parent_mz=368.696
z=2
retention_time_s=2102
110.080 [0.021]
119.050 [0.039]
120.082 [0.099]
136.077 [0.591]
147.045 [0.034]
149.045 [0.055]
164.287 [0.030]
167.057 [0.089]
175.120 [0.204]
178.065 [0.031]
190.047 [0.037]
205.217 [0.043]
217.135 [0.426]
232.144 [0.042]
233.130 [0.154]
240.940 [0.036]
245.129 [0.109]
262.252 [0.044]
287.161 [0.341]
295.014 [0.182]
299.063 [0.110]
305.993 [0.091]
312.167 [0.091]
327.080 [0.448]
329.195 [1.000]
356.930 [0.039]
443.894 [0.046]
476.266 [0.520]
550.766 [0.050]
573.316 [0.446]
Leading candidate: YPFPGR
Probability correct: 99%
Molecular formula: C36H49N9O8
Bonds covered: 5 of 5
Source protein: E3 ubiquitin-protein ligase TRIM68 (TRIM68, Q6AZZ1)
Position in protein: 452-457
Organism: Homo sapiens
Measured neutral mass: 735.377 Da
Residues the ladder does not order: none
Matched peaks: y1 at 175.120 | y2 at 232.144 | y3 at 329.195 | y4 at 476.266 | y5 at 573.316 | y5^2 at 287.161 | y3-NH3 at 312.167 | a2 at 233.130 | int(PF-CO) at 217.135 | int(PF) at 245.129 | immonium F at 120.082 | immonium Y at 136.077

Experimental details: organism=Homo sapiens. The digest was prepared with trypsin. The technique used to fragment the peptides was HCD.